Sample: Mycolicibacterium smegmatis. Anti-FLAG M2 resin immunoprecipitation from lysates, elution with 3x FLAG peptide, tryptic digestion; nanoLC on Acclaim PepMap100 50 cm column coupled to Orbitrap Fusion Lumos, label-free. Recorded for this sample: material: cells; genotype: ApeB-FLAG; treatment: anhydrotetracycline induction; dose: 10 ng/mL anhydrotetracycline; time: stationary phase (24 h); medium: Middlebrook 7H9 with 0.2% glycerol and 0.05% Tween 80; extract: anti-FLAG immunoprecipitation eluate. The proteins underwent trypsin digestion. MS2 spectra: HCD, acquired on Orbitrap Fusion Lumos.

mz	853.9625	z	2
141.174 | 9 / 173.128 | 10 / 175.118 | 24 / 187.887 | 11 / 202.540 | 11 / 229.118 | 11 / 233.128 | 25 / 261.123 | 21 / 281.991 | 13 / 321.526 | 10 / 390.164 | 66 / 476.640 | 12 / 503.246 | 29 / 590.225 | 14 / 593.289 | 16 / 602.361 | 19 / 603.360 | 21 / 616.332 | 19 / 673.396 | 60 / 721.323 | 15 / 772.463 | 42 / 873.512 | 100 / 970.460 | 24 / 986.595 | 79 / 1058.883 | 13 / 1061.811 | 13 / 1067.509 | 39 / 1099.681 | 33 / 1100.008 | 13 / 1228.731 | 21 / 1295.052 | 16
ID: MSPYEILTVASLVQR (99%)
Mods: none; Formula: C76H127N19O23S; Calculated mass: 1705.9073 Da; Error: +1.8 ppm; Explained intensity: 70%; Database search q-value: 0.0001; Organism: Mycolicibacterium smegmatis
Peak identities:
| m/z | ion |
|---|---|
| 175.118 | y1 |
| 233.128 | internal PY-CO |
| 261.123 | internal PY |
| 390.164 | internal PYE |
| 503.246 | internal PYEI |
| 590.225 | b5-H2O |
| 602.361 | y5 |
| 616.332 | internal PYEIL |
| 673.396 | y6 |
| 721.323 | b6 |
| 772.463 | y7 |
| 873.512 | y8 |
| 986.595 | y9 |
| 1099.681 | y10 |
| 1228.731 | y11 |